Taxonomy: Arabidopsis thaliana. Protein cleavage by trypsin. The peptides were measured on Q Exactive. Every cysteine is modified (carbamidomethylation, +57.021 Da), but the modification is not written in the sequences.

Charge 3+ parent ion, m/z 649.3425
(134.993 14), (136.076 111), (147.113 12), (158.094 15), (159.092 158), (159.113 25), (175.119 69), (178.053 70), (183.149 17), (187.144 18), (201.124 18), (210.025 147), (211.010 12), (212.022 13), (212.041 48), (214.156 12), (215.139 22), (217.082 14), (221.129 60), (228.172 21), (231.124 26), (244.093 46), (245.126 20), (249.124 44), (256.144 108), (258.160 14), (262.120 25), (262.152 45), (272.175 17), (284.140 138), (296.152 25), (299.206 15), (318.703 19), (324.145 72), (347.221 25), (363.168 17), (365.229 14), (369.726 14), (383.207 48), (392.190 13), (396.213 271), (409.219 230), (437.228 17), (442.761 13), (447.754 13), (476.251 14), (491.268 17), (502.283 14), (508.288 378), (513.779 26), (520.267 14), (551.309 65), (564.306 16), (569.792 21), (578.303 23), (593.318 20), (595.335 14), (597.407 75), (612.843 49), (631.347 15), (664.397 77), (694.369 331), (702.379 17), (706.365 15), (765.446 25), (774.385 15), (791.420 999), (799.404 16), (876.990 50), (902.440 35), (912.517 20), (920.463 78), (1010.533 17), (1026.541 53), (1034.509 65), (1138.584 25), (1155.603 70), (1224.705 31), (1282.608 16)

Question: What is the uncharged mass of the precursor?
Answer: The expression (m/z − 1.00728) × 3 evaluates to 1945.006 Da.

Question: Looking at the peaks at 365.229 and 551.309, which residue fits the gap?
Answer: The peaks are 186.080 apart, matching tryptophan (W) with residue mass 186.079.

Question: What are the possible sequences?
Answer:
- VKHWITFNEPWVFSR (high, 99%)

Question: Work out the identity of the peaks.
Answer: {"y6": 791.420, "y4": 508.288, "y5": 694.369, "y6++": 396.213, "y3": 409.219, "imm W": 159.092, "internal PW": 284.140, "internal PW-CO": 256.144, "y7": 920.463, "b5": 664.397, "internal HW": 324.145, "b9": 1155.603, "y1": 175.119, "y8": 1034.509, "b4": 551.309, "internal TF-CO": 221.129, "b8": 1026.541, "internal PWV": 383.207, "internal NE": 244.093, "y2": 262.152, "internal TF": 249.124, "y7-H2O": 902.440, "b8++": 513.779, "internal HW-CO": 296.152, "b9-NH3": 1138.584, "b6": 765.446, "internal FN": 262.120, "b3-H2O": 347.221, "b9++": 578.303, "internal IT": 215.139, "b9-NH3++": 569.792, "b2": 228.172, "y2-NH3": 245.126, "b7": 912.517, "internal IT-CO": 187.144, "internal TFN": 363.168, "internal HWI": 437.228, "y4-NH3": 491.268, "y10": 1282.608, "y1-NH3": 158.094, "y6-NH3": 774.385, "internal ITFN": 476.251, "b3": 365.229, "b7-H2O++": 447.754, "y3-NH3": 392.190}